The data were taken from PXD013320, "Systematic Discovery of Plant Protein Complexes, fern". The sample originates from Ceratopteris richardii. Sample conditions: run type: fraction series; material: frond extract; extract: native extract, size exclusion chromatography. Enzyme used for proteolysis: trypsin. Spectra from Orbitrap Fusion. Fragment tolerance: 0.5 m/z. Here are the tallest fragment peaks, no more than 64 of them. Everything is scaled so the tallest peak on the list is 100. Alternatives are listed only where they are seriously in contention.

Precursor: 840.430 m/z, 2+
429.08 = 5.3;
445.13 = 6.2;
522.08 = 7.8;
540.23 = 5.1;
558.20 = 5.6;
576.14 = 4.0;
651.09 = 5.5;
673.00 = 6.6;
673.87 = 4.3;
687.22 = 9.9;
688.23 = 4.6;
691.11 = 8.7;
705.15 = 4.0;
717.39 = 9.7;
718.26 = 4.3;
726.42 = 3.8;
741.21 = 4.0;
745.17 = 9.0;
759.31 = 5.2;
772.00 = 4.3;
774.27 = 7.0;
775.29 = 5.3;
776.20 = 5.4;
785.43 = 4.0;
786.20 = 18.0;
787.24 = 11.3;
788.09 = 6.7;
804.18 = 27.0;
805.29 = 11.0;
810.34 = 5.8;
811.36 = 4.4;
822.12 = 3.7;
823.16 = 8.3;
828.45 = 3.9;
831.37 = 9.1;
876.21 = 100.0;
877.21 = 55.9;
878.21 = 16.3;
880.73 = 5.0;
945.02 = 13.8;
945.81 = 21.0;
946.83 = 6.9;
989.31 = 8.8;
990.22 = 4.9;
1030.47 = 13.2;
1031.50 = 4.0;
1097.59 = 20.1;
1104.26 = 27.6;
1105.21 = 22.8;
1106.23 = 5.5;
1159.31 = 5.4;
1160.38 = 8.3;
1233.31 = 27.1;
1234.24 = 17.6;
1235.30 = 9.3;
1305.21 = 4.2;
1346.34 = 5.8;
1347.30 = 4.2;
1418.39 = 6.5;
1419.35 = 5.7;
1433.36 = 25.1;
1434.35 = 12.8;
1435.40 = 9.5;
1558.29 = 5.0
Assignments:
522.08	y4
651.09	y5 +E
876.21	y7 +PQ
989.31	y8 +I
1104.26	y9 +D
1233.31	y10 +E
1346.34	y11 +I
1433.36	y12 +S
717.39	y12 2+
576.14	b5
691.11	b6 +D
804.18	b7 +I
1418.39	b12
429.08	b4-H2O
558.20	b5-H2O
786.20	b7-H2O
776.20	a7
831.37	precursor-H2O 2+
787.24	b7-H2O iso1
805.29	b7 iso1
877.21	y7 iso1
990.22	y8 iso1
1105.21	y9 iso1
1234.24	y10 iso1
1347.30	y11 iso1
1419.35	b12 iso1
1434.35	y12 iso1
Rank 1: FVSIEDIPQEFIDK
Conf.: 0.99
Modifications: none | Calculated monoisotopic mass: 1678.8454 Da | Bond coverage: 9 of 13 | Protein match: Elongation factor Ts, mitochondrial (EFTS, A0A8T2V4G2) | Residues: 185-198 | Taxon: Ceratopteris richardii